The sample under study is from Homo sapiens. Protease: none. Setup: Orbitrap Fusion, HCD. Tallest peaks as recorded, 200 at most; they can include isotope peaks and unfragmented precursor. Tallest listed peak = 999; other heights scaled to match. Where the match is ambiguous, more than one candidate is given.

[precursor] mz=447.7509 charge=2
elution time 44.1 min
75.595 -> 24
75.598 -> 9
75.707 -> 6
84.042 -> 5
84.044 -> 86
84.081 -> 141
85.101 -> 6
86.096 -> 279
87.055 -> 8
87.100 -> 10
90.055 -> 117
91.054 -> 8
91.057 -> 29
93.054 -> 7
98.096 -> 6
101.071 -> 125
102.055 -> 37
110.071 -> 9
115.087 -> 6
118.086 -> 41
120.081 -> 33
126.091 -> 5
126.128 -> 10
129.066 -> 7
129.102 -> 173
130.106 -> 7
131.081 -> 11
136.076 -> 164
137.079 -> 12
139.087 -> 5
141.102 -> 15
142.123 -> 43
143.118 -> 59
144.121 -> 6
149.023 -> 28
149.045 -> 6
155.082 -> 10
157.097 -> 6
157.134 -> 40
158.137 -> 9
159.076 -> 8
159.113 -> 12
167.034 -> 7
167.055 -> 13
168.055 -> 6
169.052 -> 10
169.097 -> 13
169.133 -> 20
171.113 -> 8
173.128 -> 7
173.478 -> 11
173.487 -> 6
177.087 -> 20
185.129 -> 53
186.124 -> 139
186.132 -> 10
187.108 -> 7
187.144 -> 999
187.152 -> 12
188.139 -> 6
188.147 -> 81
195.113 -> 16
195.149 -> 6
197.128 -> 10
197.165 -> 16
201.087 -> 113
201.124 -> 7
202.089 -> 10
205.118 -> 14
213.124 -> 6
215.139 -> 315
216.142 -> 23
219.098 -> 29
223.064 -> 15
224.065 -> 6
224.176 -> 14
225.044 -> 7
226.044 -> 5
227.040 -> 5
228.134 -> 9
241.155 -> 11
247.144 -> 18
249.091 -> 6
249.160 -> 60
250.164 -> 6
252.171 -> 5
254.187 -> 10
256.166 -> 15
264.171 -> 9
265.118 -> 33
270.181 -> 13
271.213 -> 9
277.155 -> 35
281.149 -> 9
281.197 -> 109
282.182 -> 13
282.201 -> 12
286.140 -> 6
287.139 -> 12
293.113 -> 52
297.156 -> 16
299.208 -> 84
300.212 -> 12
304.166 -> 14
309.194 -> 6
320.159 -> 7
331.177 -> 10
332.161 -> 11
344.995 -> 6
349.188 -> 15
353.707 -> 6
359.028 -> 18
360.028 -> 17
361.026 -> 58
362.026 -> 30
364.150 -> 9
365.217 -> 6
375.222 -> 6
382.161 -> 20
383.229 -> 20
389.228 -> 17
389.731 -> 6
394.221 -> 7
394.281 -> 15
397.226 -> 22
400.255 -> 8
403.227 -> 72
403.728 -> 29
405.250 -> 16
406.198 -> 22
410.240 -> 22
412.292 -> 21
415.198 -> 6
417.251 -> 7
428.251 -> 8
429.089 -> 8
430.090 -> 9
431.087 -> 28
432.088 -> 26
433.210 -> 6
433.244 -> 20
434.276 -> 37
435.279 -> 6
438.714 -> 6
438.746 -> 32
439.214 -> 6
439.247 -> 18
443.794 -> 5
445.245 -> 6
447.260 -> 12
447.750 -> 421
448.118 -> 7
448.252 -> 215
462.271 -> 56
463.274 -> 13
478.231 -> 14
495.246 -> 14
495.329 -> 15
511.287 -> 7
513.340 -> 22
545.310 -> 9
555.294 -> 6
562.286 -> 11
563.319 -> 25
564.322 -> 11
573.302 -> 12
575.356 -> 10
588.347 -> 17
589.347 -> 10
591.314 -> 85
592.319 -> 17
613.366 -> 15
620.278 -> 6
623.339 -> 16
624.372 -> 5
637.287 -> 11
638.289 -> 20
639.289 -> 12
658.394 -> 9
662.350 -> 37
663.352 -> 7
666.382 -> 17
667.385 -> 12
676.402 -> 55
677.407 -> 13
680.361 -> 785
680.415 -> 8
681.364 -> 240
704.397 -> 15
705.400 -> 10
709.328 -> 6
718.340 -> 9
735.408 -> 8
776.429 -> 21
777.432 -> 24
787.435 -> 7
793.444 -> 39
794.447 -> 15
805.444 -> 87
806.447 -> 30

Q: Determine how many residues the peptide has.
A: Residue count: 8.

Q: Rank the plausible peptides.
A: TLGKLYEA
Probability correct: 99%

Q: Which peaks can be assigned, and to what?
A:
m/z 187.14: a2+
m/z 680.36: y6+
m/z 447.75: precursor++
m/z 215.14: b2+
m/z 86.10: imm L/I
m/z 681.36: y6+ isotope
m/z 448.25: precursor++ isotope
m/z 136.08: imm Y
m/z 84.08: imm K-NH3
m/z 186.12: int. GK
m/z 90.06: y1+
m/z 201.09: y2-H2O+
m/z 805.44: b7+
m/z 84.04: imm E-H2O
m/z 299.21: int. LGK
m/z 188.15: a2+ isotope
m/z 403.23: b7++
m/z 249.16: int. LY-CO
m/z 143.12: int. LG-CO
m/z 462.27: int. GKLY
m/z 676.40: b6+
m/z 293.11: int. YE
m/z 793.44: y7+
m/z 102.06: imm E
m/z 662.35: y6-H2O+
m/z 277.16: int. LY
m/z 265.12: int. YE-CO
m/z 438.75: precursor-H2O++
m/z 806.45: b7+ isotope
m/z 219.10: y2+
m/z 403.73: b7++ isotope
m/z 91.06: y1+ isotope
m/z 216.14: b2+ isotope
m/z 397.23: y7++
m/z 513.34: b5+
m/z 406.20: int. LYE
m/z 412.29: int. LGKL
m/z 383.23: b4-NH3+
m/z 382.16: y3+
m/z 439.25: precursor-H2O++ isotope
m/z 405.25: int. KLY
m/z 623.34: y5+
m/z 794.45: y7+ isotope
m/z 495.33: b5-H2O+
m/z 495.25: y4+
m/z 677.41: b6+ isotope
m/z 463.27: int. GKLY isotope
m/z 137.08: imm Y isotope
m/z 300.21: int. LGK isotope
m/z 202.09: y2-H2O+ isotope
m/z 87.10: imm L/I isotope
m/z 197.13: b2-H2O+
m/z 658.39: b6-H2O+
m/z 364.15: y3-H2O+
m/z 400.26: b4+
m/z 171.11: int. LG
m/z 394.22: b7-H2O++
m/z 663.35: y6-H2O+ isotope
m/z 787.44: b7-H2O+
m/z 250.16: int. LY-CO isotope
m/z 144.12: int. LG-CO isotope

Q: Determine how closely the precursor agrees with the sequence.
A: +1.6 ppm, based on a calculated m/z of 447.7502.

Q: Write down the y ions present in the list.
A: y1, y2, y3, y4, y5, y6 and y7.

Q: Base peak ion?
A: You are looking at a2+ at m/z 187.144, which corresponds to the first 2 residues (TL), charge 1+, minus CO.

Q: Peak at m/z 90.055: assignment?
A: mz=90.055; ion=y1+; description=the last residue (A), charge 1+